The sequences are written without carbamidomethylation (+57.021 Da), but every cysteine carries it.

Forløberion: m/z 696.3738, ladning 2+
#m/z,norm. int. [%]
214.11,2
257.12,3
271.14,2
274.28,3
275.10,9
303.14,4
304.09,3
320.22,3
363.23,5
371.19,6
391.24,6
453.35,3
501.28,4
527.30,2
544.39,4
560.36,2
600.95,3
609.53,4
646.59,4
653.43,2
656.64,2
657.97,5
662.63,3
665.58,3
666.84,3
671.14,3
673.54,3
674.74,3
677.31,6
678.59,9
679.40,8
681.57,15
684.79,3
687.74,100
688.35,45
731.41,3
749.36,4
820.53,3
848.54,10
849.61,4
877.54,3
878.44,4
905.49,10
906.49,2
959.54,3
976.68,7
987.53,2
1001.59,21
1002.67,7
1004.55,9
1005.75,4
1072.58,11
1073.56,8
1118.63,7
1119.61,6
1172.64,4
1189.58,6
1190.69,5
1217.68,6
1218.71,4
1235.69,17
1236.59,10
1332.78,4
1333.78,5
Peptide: RYAPSSSVGVNVR
Confidence in the match: 0.99
Other possibilities: n/a
PTMs: none | Protein: Uncharacterized protein (Tb08.28A12.190, Q57WL3) | Residues: 603-615 | Measured neutral mass: 1390.733 Da
Identified fragments: 687.74: prec-H2O++, 688.35: prec-NH3++, 1001.59: y10+, 1235.69: y12+, 1072.58: y11+, 848.54: b8+, 905.49: b9+, 1236.59: y12+ isotope, 1004.55: b10+, 1073.56: y11+ isotope, 1002.67: y10+ isotope, 1118.63: b11+, 371.19: y3-NH3+, 1119.61: b11+ isotope, 391.24: b3+, 363.23: a3+, 849.61: b8+ isotope, 501.28: y10++, 303.14: b2-NH3+, 749.36: b7+, 544.39: y5+, 731.41: b7-H2O+, 257.12: y2-NH3+, 877.54: a9+, 320.22: b2+, 274.28: y2+, 987.53: b10-NH3+, 527.30: y5-NH3+, 906.49: b9+ isotope

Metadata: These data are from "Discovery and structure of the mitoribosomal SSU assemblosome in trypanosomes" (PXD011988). The sample comes from Trypanosoma brucei brucei TREU927. The digest was prepared with trypsin. Spectra from LTQ Orbitrap Elite. MS2 resolution: low (0.5 m/z tolerance).